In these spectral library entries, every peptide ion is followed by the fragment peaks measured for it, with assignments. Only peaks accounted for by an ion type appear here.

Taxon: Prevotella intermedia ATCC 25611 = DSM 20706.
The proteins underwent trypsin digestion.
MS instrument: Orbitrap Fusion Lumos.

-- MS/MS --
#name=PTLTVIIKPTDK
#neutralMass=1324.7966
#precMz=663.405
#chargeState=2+
m/z (Th)	Int.	annotation
460.240	999	y4
814.503	822	y7
1014.618	756	y9
199.107	641	b2
129.102	638	y1-18
181.097	517	b2-18
588.335	511	y5
913.571	503	y8
1127.701	475	y10
701.419	446	y6
294.181	408	b3-18
413.239	405	b4
395.229	400	b4-18
171.112	389	a2
494.297	335	b5-18
312.192	316	b3
147.112	296	y1
625.391	281	b6
564.355	235	y10^2+
442.230	234	y4-18
1228.749	228	y11
512.308	222	b5
187.144	202	int TL-28
427.291	198	int LTVI
614.881	184	y11^2+
201.123	182	int TV
314.207	168	int LTV
215.138	163	int TL
Confidence in the match: 99%